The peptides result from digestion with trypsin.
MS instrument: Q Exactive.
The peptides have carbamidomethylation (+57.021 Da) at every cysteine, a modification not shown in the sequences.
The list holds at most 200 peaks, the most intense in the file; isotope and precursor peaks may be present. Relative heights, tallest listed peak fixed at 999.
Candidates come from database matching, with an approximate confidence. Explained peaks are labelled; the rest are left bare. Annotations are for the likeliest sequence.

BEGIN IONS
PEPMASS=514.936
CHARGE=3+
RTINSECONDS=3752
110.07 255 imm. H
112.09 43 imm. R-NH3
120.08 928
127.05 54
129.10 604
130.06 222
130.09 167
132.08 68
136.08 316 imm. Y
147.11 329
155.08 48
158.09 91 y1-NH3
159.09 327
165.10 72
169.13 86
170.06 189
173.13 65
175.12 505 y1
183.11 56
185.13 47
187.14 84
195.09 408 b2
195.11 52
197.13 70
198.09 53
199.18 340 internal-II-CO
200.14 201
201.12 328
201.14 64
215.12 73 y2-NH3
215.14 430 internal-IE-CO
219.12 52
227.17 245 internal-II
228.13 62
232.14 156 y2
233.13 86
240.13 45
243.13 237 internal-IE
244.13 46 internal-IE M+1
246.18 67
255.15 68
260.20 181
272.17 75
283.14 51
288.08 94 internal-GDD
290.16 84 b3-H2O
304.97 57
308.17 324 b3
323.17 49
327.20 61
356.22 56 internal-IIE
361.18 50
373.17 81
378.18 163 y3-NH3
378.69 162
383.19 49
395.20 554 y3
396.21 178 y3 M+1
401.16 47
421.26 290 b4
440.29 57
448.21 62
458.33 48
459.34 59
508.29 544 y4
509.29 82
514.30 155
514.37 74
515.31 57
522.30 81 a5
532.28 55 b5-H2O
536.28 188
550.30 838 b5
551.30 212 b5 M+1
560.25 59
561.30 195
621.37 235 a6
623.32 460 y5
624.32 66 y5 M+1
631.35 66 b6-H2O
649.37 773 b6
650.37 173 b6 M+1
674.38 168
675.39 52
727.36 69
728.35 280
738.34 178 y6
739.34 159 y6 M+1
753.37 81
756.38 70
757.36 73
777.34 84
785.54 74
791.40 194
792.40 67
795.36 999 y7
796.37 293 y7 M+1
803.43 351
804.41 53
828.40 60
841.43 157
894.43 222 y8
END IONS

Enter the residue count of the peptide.
Residues: 14.

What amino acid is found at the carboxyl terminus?
Arginine, written R.

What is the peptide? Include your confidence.
HGIIEVVGDDIYGR
Posterior probability: 99%